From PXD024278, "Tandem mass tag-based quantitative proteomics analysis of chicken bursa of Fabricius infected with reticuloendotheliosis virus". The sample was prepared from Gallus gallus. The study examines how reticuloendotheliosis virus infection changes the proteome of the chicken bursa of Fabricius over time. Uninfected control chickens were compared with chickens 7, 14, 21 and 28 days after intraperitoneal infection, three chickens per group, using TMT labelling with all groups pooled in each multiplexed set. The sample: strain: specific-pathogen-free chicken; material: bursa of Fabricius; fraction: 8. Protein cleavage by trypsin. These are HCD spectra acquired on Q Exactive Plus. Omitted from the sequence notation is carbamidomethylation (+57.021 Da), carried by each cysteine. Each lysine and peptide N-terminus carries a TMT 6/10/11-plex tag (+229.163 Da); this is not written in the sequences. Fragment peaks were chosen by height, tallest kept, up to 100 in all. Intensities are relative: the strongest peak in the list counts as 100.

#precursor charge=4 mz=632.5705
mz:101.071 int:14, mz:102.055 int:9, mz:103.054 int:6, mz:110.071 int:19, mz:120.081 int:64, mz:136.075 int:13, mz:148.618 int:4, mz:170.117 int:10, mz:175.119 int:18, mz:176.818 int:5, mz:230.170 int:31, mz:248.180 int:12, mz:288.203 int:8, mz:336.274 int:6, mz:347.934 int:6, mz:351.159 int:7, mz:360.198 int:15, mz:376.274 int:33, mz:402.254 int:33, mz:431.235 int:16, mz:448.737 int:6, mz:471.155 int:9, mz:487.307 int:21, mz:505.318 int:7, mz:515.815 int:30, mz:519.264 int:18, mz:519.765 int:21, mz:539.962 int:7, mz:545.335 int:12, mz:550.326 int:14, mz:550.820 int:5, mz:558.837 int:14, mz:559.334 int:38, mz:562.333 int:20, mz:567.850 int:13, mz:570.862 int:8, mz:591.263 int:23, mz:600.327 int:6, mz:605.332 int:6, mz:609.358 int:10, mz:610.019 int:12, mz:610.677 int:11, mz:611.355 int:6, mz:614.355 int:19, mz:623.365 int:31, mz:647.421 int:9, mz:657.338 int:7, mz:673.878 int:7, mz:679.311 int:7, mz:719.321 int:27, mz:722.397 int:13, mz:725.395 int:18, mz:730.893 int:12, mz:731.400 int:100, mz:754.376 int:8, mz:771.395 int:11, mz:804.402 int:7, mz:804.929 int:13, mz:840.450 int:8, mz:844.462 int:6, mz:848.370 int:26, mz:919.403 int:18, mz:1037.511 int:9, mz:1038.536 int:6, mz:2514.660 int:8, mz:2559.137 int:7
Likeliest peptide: KTDVAGSQTDFAEQCAGQR
ID confidence: 99%
Formula: C99[13C]8H173N29[15N]2O37S | Monoisotopic mass: 2526.2538 Da | Error: -0.4 ppm | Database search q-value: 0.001 | Measured neutral mass: 2526.253 Da | Order not fixed by the main ion series: K1-D3, V4-A5, G17-Q18
Annotated peaks:
731.400 b10^2
120.081 imm(F)
559.334 b7^2
402.254 b3^2
230.170 whole tag
623.365 b8^2
515.815 b6^2
719.321 y6
848.370 y7
591.263 y5
487.307 b5^2
614.355 b8-H2O^2
175.119 y1
919.403 y8
431.235 y4
360.198 y3
550.326 b7-H2O^2
101.071 imm(Q)
722.397 b10-H2O^2
804.929 b11^2
102.055 imm(E)
840.450 b12^2
673.878 b9^2
550.820 b7-NH3^2